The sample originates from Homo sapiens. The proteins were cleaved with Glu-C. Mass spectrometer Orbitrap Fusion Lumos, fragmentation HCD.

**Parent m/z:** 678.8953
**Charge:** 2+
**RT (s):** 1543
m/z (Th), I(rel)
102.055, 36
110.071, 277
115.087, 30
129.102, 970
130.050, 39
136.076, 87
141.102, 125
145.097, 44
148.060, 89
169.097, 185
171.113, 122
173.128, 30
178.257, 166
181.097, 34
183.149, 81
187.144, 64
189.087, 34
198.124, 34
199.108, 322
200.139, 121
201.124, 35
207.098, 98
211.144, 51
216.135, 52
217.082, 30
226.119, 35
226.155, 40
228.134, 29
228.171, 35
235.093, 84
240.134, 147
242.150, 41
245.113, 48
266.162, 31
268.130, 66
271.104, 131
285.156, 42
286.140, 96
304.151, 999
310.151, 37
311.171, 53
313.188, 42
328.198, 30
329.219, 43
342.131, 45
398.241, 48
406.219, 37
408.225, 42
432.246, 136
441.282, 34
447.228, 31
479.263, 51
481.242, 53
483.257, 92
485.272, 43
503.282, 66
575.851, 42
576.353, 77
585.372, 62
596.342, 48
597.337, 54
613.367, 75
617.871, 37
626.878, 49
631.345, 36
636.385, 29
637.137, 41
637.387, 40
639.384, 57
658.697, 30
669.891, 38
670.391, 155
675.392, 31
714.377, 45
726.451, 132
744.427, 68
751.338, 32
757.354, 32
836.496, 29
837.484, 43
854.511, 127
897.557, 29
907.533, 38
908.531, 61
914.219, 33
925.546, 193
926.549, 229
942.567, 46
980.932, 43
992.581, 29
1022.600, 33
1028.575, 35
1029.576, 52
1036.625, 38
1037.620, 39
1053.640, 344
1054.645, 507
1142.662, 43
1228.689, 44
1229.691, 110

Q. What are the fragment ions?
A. y2 +TS at 207.098, y3 +P at 304.151, y4 +K at 432.246, y5 +A at 503.282, y6 +Q at 631.345, y7 +L at 744.427, y10 +GNI at 1028.575, y12 +SL at 1228.689, b2 +KS at 216.135, b3 +L at 329.219, b6 +GNI at 613.367, b7 +L at 726.451, b8 +Q at 854.511, b9 +A at 925.546, b10 +K at 1053.640, b11 2+ +P at 575.851, y2-H2O at 189.087, y3-H2O at 286.140, y5-H2O at 485.272, b2-H2O at 198.124, b2-NH3 at 199.108, b5-NH3 at 483.257, b6-NH3 at 596.342, b8-H2O at 836.496, b8-NH3 at 837.484, b9-H2O at 907.533, b10-NH3 at 1036.625, a6 at 585.372, a9 at 897.557, p-H2O 2+ at 669.891, internal LGN at 285.156, internal LQA at 313.188, internal QAK at 328.198, internal LGNI at 398.241, internal LQAK at 441.282, b10-NH3 M+1 at 1037.620

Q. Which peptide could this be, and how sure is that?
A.
1. KSLGNILQAKPTS, 99%

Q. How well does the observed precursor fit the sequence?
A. The calculated m/z equals 678.8959; accordingly, the error equals -0.9 ppm.

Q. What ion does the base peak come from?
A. At m/z 304.151 the ion is y3, which denotes the last 3 residues (PTS), charge 1+.

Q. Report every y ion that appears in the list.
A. y2, y3, y4, y5, y6, y7, y10 and y12.